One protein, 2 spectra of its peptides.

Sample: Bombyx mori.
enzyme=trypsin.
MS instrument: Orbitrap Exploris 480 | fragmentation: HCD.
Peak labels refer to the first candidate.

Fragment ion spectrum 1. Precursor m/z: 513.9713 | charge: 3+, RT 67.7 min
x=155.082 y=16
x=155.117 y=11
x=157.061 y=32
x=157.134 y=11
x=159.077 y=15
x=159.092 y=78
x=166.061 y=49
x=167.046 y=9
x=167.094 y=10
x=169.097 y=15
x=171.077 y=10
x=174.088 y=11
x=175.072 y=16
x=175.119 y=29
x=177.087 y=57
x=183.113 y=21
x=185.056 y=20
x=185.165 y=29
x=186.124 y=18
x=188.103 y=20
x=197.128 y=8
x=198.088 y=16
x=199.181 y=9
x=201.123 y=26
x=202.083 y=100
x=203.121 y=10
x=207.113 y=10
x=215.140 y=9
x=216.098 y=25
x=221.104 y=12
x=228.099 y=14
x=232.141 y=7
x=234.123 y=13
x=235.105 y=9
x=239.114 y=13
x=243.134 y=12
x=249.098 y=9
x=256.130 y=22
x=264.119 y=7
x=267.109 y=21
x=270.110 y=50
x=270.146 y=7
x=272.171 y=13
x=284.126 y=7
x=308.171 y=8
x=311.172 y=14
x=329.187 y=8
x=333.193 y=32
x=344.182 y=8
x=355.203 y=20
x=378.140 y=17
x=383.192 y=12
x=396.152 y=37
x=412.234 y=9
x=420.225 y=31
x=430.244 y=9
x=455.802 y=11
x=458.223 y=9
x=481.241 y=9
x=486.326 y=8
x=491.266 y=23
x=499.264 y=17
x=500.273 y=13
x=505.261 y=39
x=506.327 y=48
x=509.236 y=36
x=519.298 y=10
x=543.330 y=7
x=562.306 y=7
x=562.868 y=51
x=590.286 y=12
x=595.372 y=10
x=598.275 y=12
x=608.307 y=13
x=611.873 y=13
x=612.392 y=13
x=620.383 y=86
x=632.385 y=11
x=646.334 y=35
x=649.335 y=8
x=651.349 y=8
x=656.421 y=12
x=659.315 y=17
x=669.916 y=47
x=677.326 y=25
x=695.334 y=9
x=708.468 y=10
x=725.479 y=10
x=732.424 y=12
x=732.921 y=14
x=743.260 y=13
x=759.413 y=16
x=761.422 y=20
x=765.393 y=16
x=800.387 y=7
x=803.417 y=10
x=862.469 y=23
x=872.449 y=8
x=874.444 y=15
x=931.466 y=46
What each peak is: 175.12 y1 +R, 272.17 y2 +P, 612.39 y5 +ALR, 725.48 y6 +I, 455.80 y7 2+ +K[+57.0215], 506.33 y8 2+ +T, 562.87 y9 2+ +I, 620.38 y10 2+ +D, 669.92 y11 2+ +V, 202.08 b2 +SN, 500.27 b9 2+, 595.37 y5-NH3, 611.87 y10-NH3 2+, 185.06 b2-NH3, 284.13 b3-NH3, 174.09 a2
Possible sequences:
1) SNVDITK[+57.0215]IALRPR (90%)

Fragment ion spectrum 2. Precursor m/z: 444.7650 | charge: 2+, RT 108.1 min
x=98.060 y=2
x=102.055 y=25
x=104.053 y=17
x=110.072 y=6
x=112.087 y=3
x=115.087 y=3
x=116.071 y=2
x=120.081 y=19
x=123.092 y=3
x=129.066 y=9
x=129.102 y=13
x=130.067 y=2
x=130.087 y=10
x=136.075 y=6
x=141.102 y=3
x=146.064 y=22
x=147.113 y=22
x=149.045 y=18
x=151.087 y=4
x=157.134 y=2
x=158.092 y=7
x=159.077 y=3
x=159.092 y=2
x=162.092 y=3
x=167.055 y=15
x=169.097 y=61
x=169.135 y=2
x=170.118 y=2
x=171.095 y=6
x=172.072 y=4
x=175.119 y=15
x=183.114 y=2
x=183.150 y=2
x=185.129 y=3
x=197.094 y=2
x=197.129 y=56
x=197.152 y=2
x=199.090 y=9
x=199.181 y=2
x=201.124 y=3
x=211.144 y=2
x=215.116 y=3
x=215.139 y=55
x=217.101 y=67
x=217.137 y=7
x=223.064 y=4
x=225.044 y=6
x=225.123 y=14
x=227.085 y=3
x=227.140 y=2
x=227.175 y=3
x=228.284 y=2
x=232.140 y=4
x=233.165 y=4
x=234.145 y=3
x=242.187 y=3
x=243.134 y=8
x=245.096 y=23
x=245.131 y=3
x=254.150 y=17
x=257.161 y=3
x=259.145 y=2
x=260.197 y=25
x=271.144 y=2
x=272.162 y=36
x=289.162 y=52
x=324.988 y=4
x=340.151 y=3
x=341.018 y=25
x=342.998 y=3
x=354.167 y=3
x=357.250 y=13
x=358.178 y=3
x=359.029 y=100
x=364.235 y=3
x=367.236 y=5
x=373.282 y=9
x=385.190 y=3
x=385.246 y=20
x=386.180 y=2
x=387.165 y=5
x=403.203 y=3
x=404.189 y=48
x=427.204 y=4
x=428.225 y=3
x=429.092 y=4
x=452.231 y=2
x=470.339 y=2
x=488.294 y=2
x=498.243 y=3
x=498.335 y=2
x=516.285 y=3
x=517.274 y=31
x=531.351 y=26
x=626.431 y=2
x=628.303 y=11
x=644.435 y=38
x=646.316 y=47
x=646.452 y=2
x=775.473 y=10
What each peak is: 147.11 y1 +K, 260.20 y2 +L, 373.28 y3 +L, 531.35 y5 +SA, 644.44 y6 +L, 98.06 b1 +[+26.0157]-A, 245.10 b2 +M[+15.9949], 358.18 b3 +L, 129.10 y1-H2O, 130.09 y1-NH3, 242.19 y2-H2O, 626.43 y6-H2O, 227.09 b2-H2O, 427.20 b4-H2O, 498.24 b5-H2O, 217.10 a2, 254.15 internal LSA-H2O, 272.16 internal LSA, 385.25 internal LSAL, 104.05 imm. M
Possible sequences:
1) [+26.0157]-AM[+15.9949]LSALLK (85%)
2) another sequence or form (15%)

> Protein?
Gephyrin (BmGphn, A0A2Z6BY24).

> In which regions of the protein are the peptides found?
SNVDITKIALRPR (178-190), AMLSALLK (404-411).

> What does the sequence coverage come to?
3% of the protein: 21 of 616 residues.